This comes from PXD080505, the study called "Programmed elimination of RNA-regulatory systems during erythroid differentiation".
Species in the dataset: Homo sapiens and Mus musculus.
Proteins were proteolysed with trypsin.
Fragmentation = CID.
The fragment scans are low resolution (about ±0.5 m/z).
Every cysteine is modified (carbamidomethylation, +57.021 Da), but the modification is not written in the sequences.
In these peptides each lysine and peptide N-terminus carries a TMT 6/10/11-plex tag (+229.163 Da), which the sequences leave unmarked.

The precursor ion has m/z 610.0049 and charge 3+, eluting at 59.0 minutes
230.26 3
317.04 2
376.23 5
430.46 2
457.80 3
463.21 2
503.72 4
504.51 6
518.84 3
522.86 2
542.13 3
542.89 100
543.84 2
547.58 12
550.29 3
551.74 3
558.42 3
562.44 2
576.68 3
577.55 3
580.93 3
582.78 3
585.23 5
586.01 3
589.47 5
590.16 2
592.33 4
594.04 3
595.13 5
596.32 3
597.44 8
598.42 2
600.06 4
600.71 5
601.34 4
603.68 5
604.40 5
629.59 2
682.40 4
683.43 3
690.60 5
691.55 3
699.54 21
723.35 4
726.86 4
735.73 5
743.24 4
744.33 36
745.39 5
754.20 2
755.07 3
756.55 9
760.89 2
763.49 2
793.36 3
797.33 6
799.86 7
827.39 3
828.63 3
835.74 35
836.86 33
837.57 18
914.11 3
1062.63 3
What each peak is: no ion series assigned
Top candidate: unassigned
Measured neutral mass: 1826.993 Da